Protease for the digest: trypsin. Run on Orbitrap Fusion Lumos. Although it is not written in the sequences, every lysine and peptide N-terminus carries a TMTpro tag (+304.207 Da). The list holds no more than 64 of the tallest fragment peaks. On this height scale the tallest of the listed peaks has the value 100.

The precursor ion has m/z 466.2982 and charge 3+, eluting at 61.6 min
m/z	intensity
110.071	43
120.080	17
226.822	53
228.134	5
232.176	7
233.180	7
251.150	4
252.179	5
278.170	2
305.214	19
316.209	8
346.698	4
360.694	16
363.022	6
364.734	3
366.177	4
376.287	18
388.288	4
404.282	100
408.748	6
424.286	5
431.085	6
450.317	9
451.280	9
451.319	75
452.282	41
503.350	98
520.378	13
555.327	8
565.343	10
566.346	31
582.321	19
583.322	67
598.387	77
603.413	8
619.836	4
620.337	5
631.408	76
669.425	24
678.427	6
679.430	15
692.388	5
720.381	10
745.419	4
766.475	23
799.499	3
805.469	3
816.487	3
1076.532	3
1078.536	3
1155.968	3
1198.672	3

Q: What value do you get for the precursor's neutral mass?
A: Result 1395.873 Da; calc: (m/z − 1.00728) × 3.

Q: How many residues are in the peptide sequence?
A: Residue count: 7.

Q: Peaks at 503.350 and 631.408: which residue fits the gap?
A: For a gap of 128.058, the match is glutamine (Q), with residue mass 128.059.

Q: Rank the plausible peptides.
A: VVQPAFK [99%]

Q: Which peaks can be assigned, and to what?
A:
  120.08 immonium F
  228.13 internal VQ
  305.21 intact tag
  376.29 a1
  404.28 b1
  451.32 y1
  503.35 b2
  598.39 y2
  603.41 a3
  631.41 b3
  669.43 y3
  766.48 y4
  799.50 b5

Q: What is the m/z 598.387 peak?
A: What appears at m/z 598.387 is y2, namely the last 2 residues (FK), charge 1+.

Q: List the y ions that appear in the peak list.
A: y1, y2, y3 and y4.

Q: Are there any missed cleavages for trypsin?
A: No.